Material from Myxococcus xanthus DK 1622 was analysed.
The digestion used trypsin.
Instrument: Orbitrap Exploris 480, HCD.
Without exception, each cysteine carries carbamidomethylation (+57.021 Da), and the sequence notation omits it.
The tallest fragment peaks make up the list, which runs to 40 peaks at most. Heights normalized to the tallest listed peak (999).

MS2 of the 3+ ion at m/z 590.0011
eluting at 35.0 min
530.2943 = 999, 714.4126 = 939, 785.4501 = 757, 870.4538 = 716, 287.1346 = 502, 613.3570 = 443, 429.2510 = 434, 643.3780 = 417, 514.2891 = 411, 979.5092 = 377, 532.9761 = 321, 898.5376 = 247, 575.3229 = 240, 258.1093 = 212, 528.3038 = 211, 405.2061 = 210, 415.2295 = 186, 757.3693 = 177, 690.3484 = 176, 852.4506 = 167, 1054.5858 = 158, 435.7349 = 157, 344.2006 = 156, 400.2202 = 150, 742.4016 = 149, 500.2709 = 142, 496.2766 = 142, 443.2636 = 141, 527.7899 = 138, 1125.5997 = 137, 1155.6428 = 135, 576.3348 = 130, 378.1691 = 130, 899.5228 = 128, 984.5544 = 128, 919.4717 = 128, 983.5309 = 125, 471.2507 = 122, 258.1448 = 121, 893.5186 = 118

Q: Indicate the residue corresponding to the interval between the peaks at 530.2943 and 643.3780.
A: A difference of 113.0837 is observed; it matches leucine or isoleucine (L/I), residue mass 113.0841.

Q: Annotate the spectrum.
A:
internal EQ 258.1093
internal SAV 258.1448
internal TGQ 287.1346
internal ITGQ 400.2202
internal TGQK 415.2295
y4 429.2510
b5-H2O 496.2766
b5 514.2891
y5 530.2943
b6 613.3570
y6 643.3780
y7 714.4126
b7 742.4016
y8 785.4501
b8-H2O 852.4506
b8 870.4538
y9 898.5376
b9 983.5309
b10 1054.5858
b11 1125.5997
y11 1155.6428

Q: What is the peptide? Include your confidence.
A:
  ILESAVEQLAAITGQKP, probability 99%

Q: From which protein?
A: Large ribosomal subunit protein uL5 (rplE, Q1D763), residues 44 to 60.

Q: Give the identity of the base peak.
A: m/z 530.2943: y5, the last 5 residues (TGQKP), charge 1+.

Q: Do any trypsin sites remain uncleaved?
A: No missed cleavages.

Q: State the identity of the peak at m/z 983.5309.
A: m/z 983.5309 is labelled b9, which refers to the first 9 residues (ILESAVEQL), charge 1+.